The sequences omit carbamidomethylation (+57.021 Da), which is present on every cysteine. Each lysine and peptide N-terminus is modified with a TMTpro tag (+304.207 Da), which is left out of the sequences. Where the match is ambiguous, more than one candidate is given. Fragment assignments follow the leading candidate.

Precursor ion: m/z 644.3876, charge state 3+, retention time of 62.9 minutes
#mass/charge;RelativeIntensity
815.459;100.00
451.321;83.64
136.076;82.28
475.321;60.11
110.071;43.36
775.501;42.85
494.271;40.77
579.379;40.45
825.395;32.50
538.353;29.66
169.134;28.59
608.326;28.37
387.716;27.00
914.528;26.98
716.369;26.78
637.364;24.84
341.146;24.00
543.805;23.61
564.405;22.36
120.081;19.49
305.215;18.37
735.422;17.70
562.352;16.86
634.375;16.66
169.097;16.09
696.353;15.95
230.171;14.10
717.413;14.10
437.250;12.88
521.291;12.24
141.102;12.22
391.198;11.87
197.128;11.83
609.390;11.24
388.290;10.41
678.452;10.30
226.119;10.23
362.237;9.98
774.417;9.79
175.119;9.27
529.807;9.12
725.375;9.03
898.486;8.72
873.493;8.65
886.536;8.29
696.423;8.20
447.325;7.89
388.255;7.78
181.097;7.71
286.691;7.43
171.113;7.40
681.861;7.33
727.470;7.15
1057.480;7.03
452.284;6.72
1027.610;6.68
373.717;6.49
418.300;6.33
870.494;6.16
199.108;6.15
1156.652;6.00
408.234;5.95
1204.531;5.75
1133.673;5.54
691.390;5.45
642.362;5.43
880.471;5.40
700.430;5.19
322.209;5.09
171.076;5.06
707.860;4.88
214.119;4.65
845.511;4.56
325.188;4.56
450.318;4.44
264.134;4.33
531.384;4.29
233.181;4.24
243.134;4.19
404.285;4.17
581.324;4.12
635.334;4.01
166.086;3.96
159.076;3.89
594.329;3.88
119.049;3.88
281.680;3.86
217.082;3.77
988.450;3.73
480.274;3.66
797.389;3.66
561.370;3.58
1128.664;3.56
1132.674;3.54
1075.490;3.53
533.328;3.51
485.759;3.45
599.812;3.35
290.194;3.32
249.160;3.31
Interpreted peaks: int(PAG) = 226.119; y2-NH3++ = 281.680; y2++ = 290.194; intact tag = 305.215; int(PVQ) = 325.188; int(PAGD) = 341.146; b1 = 362.237; y4++ = 388.255; a2 = 447.325; y1 = 451.321; b2 = 475.321; y2-H2O = 561.370; y2-NH3 = 562.352; y2 = 579.379; y3 = 678.452; b5 = 700.430; y4 = 775.501; b6 = 815.459; y5-H2O = 886.536; b7 = 914.528; b8 = 1027.610; a9 = 1128.664; b9 = 1156.652
Proposed peptides:
1. GLPAGDVLEPVQK (confidence 99%)
Modifications: only the fixed ones
Chemical formula: C75[13C]14H149N17[15N]4O25
Calculated monoisotopic mass: 1930.1385 Da
Precursor error: +1.3 ppm
Share of listed intensity explained: 36%
Source protein: Polypeptide N-acetylgalactosaminyltransferase 1 (GALNT1, Q10472)
Taxon: Homo sapiens
Observed mass: 1930.141 Da
Residues the ladder does not order: P3-G5

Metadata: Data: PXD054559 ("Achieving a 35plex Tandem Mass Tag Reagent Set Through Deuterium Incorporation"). In terms of species, the sample is from Homo sapiens. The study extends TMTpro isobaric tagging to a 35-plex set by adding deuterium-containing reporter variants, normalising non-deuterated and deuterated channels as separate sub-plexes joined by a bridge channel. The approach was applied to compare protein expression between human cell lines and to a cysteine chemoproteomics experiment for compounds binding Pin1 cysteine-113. Sample conditions: material: cells. Peptides were generated by digestion with trypsin. The peptide ions were fragmented by HCD.